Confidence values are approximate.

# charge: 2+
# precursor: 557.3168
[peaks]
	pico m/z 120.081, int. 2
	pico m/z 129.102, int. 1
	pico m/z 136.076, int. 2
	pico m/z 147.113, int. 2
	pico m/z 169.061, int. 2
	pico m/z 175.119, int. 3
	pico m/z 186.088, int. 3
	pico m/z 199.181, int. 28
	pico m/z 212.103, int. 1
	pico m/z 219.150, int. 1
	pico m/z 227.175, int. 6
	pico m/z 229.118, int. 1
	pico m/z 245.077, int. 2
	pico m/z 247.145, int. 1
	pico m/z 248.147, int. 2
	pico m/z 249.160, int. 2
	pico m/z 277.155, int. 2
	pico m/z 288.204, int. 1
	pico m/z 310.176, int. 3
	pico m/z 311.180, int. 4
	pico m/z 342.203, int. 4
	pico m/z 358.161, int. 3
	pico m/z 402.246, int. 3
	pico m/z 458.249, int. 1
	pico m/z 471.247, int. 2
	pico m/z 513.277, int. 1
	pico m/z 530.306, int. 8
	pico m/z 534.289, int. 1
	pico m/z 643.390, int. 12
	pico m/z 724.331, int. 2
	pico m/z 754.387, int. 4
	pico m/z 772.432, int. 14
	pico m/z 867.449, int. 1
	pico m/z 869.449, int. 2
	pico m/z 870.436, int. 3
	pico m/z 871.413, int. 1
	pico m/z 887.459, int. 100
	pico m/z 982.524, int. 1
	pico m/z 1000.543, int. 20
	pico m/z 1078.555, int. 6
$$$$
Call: IIDELQNLR
ID confidence: almost certain
PTMs: none
Elemental formula: C48H84N14O16
Monoisotopic mass: 1112.6190 Da
Mass error: +0.1 ppm
Matched intensity: 83%
Precursor neutral mass: 1112.619 Da
Termini: one end was not made by the enzyme
Fragment ions:
- y1+, 175.119
- a2+, 199.181
- b2+, 227.175
- internal ID, 229.118
- internal DE, 245.077
- y2+, 288.204
- b3+, 342.203
- internal IDE, 358.161
- y3+, 402.246
- b4+, 471.247
- y4-NH3+, 513.277
- y4+, 530.306
- y5+, 643.390
- y6+, 772.432
- y7-H2O+, 869.449
- y7-NH3+, 870.436
- y7+, 887.459
- y8+, 1000.543

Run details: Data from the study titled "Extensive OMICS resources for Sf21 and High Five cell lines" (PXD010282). The study's record names Spodoptera frugiperda and Trichoplusia ni. Recorded for this sample: strain: High Five; material: cells; extract: tryptic peptides, high pH reversed-phase prefractionated; method: MaxQuant Andromeda peak list, HCD FTMS. Proteins were cut into peptides with trypsin. Multiply charged fragments may be listed at their singly charged m/z, since the data were charge-deconvoluted.